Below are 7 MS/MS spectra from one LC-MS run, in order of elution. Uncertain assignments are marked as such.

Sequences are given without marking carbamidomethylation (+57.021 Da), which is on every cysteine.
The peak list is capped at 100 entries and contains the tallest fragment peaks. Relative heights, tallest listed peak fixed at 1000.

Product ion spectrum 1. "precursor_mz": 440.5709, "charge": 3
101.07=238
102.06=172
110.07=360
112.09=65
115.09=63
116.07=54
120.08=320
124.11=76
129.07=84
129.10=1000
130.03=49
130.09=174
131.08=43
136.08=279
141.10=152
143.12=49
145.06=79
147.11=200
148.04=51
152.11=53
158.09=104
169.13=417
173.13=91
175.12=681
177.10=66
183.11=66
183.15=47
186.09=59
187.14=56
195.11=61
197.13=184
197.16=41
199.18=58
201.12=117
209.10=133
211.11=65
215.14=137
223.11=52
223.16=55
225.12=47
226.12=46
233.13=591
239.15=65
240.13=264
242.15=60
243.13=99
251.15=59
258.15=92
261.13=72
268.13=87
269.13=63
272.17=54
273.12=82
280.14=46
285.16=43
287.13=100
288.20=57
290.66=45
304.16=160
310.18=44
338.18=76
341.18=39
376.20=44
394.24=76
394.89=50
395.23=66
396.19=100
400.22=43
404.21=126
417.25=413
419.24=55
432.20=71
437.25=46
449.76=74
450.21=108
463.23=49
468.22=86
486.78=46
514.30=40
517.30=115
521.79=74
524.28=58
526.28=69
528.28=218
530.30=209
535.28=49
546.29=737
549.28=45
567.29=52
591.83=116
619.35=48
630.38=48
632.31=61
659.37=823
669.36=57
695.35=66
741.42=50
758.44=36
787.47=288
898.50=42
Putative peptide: M(ox)ISGQKLEIER [99%]
Mass error: -0.5 ppm
Bond coverage: 8 of 10
What each peak is: immonium Q at 101.07, immonium E at 102.06, immonium R-NH3 at 112.09, y1-NH3 at 158.09, y1 at 175.12, b2-CH4SO at 197.13, a2 at 233.13, int. ISG-H2O at 240.13, int. ISG at 258.15, b2 at 261.13, int. SGQ at 273.12, y2-NH3 at 287.13, y2 at 304.16, b4-CH4SO at 341.18, y6^2 at 394.24, y3-NH3 at 400.22, y3 at 417.25, precursor-CH4SO^3 at 419.24, y7-NH3^2 at 449.76, y8^2 at 486.78, y9-NH3^2 at 521.79, y4-H2O at 528.28, y9^2 at 530.30, y4 at 546.29, y5 at 659.37, y6 at 787.47, y7-NH3 at 898.50

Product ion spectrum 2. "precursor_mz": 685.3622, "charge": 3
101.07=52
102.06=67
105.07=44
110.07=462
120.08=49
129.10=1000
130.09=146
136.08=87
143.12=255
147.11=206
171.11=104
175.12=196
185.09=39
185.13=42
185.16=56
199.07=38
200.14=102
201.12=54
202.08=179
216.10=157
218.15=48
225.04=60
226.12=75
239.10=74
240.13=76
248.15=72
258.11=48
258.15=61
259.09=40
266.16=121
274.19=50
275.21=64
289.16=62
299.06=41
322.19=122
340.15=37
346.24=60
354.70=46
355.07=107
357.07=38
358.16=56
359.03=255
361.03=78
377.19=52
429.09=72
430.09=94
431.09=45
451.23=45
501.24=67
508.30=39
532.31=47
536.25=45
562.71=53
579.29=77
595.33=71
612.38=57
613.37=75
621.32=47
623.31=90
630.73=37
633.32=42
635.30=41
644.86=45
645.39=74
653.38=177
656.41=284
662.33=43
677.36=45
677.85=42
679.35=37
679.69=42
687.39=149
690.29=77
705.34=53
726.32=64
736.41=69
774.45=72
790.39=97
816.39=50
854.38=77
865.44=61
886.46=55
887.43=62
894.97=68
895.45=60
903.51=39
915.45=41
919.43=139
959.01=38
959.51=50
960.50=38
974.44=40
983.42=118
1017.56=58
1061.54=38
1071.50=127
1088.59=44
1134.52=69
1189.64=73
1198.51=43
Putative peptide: HKEEVLETADKELGEAKK [99%]
Mass error: -2.1 ppm
Bond coverage: 13 of 17
What each peak is: immonium E at 102.06, immonium H at 110.07, y1-H2O at 129.10, y1-NH3 at 130.09, y1 at 147.11, b2-H2O at 248.15, int. GEA at 258.11, y5-NH3^2 at 258.15, b2 at 266.16, y2 at 275.21, int. EEV-H2O at 340.15, y3 at 346.24, int. EEV at 358.16, b3-H2O at 377.19, y5 at 532.31, y11^2 at 595.33, b5 at 623.31, y6 at 645.39, precursor-H2O^3 at 679.35, precursor-NH3^3 at 679.69, b12^2 at 705.34, b6 at 736.41, b14^2 at 790.39, b7 at 865.44, y16-NH3^2 at 886.46, y16^2 at 894.97, y17^2 at 959.01, y17^2 13C at 959.51, y9 at 1017.56, y10 at 1088.59, b10-H2O at 1134.52, y11 at 1189.64

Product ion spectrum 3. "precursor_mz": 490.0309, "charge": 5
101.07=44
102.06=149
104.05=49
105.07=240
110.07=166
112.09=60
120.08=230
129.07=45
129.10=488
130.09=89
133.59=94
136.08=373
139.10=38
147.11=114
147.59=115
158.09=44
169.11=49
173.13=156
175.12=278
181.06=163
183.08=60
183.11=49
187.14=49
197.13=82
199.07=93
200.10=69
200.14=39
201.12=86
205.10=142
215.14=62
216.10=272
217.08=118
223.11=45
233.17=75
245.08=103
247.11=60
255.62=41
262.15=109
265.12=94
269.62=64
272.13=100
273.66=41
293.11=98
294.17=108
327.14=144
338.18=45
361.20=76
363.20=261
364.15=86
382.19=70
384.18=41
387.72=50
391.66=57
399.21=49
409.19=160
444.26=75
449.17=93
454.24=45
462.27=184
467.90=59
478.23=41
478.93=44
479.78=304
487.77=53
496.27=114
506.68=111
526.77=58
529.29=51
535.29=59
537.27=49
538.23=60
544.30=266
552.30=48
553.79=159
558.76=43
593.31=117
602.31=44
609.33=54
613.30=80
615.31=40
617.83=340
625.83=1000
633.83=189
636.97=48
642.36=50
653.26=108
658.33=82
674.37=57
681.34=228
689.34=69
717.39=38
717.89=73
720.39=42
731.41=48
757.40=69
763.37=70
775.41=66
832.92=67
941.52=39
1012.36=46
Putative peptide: RHDEDEDDSLKDRELMVTSR [99%]
Mass error: -0.4 ppm
Bond coverage: 16 of 19
What each peak is: immonium E at 102.06, immonium M at 104.05, immonium H at 110.07, immonium R-NH3 at 112.09, b2^2 at 147.59, y1-NH3 at 158.09, y1 at 175.12, b3^2 at 205.10, y2 at 262.15, b4^2 at 269.62, b2 at 294.17, b5^2 at 327.14, y3 at 363.20, b6^2 at 391.66, b3 at 409.19, y4-H2O at 444.26, b7^2 at 449.17, y4 at 462.27, y12^3 at 478.93, y8^2 at 496.27, b8^2 at 506.68, b4 at 538.23, y9^2 at 553.79, y5 at 593.31, y10^2 at 617.83, y16^3 at 636.97, b5 at 653.26, y11^2 at 674.37, y12^2 at 717.89, y13^2 at 775.41, y14^2 at 832.92, b8 at 1012.36

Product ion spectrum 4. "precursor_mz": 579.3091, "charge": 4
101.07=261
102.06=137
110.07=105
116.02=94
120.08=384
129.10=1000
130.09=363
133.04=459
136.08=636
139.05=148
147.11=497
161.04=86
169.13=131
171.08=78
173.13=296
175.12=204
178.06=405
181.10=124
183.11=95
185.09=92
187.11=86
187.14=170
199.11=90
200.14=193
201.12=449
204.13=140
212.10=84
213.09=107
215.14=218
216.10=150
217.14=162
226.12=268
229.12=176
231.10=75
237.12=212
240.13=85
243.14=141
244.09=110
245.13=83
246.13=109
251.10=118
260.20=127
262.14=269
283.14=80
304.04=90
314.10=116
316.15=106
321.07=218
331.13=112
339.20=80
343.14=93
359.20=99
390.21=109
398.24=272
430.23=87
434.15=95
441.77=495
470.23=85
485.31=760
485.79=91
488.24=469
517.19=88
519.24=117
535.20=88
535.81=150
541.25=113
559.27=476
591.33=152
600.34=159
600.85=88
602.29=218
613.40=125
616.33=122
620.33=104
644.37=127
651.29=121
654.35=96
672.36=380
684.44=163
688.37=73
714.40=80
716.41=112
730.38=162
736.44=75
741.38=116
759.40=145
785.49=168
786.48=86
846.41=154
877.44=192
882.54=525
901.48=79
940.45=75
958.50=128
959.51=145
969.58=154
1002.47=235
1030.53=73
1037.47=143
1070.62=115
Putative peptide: KTEAELSQDLETSPTAKPQIK [99%]
Mass error: +0.4 ppm
Bond coverage: 15 of 20
What each peak is: immonium Q at 101.07, immonium E at 102.06, y1-H2O at 129.10, y1-NH3 at 130.09, y1 at 147.11, y2 at 260.20, int. SQD at 331.13, int. PQI at 339.20, int. PTAK at 398.24, b4 at 430.23, y8^2 at 441.77, y4 at 485.31, y10^2 at 535.81, b5 at 559.27, y11-H2O^2 at 591.33, y11^2 at 600.34, y5 at 613.40, b6-H2O at 654.35, b6 at 672.36, y6 at 684.44, b7-H2O at 741.38, b7 at 759.40, y7 at 785.49, y8 at 882.54, y9 at 969.58, b9 at 1002.47, y10 at 1070.62

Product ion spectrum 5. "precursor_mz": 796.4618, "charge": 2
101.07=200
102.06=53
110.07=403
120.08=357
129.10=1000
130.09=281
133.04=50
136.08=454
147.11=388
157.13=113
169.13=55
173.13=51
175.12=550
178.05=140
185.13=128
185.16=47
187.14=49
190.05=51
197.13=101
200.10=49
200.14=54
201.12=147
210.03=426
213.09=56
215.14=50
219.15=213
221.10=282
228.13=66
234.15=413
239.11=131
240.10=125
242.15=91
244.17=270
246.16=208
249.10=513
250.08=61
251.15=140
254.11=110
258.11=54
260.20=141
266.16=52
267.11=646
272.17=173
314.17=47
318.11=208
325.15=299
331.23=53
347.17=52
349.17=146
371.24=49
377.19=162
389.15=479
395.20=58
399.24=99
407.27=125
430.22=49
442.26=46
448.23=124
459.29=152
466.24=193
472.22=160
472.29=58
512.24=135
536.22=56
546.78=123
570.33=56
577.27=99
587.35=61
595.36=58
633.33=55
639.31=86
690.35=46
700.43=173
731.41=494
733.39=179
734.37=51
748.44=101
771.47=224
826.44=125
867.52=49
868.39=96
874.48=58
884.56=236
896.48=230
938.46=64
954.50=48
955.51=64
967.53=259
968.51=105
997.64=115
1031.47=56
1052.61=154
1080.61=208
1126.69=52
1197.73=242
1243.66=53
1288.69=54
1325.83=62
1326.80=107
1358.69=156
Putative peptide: EHKAEILALQQALK [99%]
Mass error: -0.2 ppm
Bond coverage: 12 of 13
What each peak is: immonium Q at 101.07, a1 at 102.06, immonium H at 110.07, y1-H2O at 129.10, y1-NH3 at 130.09, y1 at 147.11, a2 at 239.11, b2-H2O at 249.10, y2 at 260.20, b2 at 267.11, int. AEI at 314.17, y3 at 331.23, b3-H2O at 377.19, b3 at 395.20, y4-NH3 at 442.26, b4-H2O at 448.23, y4 at 459.29, b4 at 466.24, y5-NH3 at 570.33, b5-H2O at 577.27, y5 at 587.35, b6-H2O at 690.35, y6 at 700.43, y7 at 771.47, b8-H2O at 874.48, y8 at 884.56, y9 at 997.64, y10 at 1126.69, y11 at 1197.73, y12 at 1325.83

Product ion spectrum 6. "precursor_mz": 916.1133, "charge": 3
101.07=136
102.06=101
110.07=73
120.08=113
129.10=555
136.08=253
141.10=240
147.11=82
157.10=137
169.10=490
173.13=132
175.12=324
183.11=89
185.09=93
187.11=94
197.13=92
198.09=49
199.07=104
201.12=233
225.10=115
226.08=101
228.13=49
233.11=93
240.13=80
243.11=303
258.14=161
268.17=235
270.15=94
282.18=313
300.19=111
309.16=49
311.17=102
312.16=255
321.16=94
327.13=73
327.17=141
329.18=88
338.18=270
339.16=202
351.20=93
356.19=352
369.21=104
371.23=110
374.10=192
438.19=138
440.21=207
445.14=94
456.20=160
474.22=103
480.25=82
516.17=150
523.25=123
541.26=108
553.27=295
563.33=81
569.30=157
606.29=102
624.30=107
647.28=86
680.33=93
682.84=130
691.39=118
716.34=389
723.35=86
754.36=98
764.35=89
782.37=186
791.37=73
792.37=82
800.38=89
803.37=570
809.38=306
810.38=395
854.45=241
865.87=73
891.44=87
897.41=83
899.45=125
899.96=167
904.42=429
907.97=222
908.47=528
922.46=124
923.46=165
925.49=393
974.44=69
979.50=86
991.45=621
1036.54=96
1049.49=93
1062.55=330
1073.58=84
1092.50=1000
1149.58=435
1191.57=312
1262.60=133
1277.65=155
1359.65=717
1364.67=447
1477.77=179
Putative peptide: ISVASEPVDQTTGTPAVTSTSYSQYR picked at isotope +1 [90%]
Bond coverage: 14 of 25
What each peak is: immonium Q at 101.07, immonium E at 102.06, immonium Y at 136.08, a2 at 173.13, y1 at 175.12, b2-H2O at 183.11, b2 at 201.12, int. SVA-H2O at 240.13, int. SVA at 258.14, int. PAV at 268.17, int. TPA at 270.15, b3-H2O at 282.18, b3 at 300.19, int. PVD at 312.16, y2-NH3 at 321.16, int. GTPA at 327.17, y2 at 338.18, int. TPAV at 369.21, b4 at 371.23, int. PVDQ at 440.21, int. PVDQT at 541.26, y4 at 553.27, b6-H2O at 569.30, y12^2 at 680.33, y5 at 716.34, y6 at 803.37, y7 at 904.42, y8 at 991.45, y9 at 1092.50, y10 at 1191.57, y11 at 1262.60, y12 at 1359.65

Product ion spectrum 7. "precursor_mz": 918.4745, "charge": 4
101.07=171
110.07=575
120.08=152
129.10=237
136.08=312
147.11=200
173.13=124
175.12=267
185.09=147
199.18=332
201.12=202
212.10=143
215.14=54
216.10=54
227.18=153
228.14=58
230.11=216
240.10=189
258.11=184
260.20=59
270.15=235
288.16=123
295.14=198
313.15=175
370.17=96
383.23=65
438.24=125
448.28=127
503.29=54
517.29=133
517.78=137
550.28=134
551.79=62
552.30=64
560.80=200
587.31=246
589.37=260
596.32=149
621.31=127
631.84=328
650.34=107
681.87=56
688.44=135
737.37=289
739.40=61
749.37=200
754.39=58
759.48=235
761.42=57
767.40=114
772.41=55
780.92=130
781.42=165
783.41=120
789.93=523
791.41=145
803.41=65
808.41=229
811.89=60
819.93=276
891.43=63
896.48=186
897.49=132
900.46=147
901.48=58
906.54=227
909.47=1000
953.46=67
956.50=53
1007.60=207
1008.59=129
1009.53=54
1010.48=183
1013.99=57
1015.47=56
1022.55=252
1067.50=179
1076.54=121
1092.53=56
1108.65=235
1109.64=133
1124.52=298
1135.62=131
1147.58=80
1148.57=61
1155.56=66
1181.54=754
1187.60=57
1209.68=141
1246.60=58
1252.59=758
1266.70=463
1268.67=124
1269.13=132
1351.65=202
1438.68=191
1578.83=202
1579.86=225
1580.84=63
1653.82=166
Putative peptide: LLQHYQLHSAAVN(deam)GLSFHPSGNYLITASSDSTLK [80%] / LLQHYQLHSAAVNGLSFHPSGNYLITASSDSTLK picked at isotope +1 [10%]
What each peak is (top candidate): immonium Q at 101.07, immonium H at 110.07, immonium F at 120.08, y1-H2O at 129.10, immonium Y at 136.08, y1 at 147.11, a2 at 199.18, int. SAA-H2O at 212.10, b2 at 227.18, int. SAA at 230.11, y2 at 260.20, y4 at 448.28, b8^2 at 517.29, b9-H2O^2 at 551.79, b9-H2O^2 13C at 552.30, b9^2 at 560.80, b10-H2O^2 at 587.31, b10^2 at 596.32, b11^2 at 631.84, y6 at 650.34, y7 at 737.37, b14^2 at 767.40, b6 at 783.41, y8 at 808.41, y9-H2O at 891.43, y9 at 909.47, b18^2 at 1009.53, y10 at 1022.55, y11 at 1135.62, y22^2 at 1155.56, y16 at 1653.82

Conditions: The origin of the sample is Homo sapiens. The study identifies the protein content of purified human centrosomes. Two independently prepared centrosome fractions were analysed by nanoLC-MS/MS and their protein contents compared. Conditions of this sample: material: purified centrosomes; extract: centrosome fraction; method: nanoLC-MS/MS, Q Exactive. Proteins were proteolysed with trypsin. These are HCD spectra.